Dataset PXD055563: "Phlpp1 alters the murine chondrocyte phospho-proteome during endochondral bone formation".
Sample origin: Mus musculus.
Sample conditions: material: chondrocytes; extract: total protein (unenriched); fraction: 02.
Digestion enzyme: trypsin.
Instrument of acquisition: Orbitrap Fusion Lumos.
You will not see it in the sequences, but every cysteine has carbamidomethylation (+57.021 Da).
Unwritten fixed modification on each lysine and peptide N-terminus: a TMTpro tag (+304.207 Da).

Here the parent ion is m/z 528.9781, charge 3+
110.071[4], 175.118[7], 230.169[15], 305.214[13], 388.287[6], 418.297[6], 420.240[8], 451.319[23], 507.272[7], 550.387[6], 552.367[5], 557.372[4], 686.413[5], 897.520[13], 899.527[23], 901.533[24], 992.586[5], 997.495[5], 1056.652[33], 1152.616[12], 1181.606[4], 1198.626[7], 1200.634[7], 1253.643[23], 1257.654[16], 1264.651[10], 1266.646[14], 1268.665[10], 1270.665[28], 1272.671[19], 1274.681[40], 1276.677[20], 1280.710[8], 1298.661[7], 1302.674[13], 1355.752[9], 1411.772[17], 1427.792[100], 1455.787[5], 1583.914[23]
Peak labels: y1 at 451.319 | y2 at 552.367 | b1 at 418.297 | b2-NH3 at 557.372 | b3-NH3 at 686.413 | intact tag at 305.214
Potential peptides:
- IREESNTK (prob. 0.90)
Modified residues: only the fixed ones
Formula: C55[13C]14H119N15[15N]4O22
Monoisotopic mass: 1583.9128 Da
Mass error: -0.2 ppm
Intensity explained: 9%
Backbone bonds with an ion: 3 of 7
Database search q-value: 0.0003
From protein: Vigilin (Hdlbp, Q8VDJ3)
Order not fixed by the main ion series: R2-N6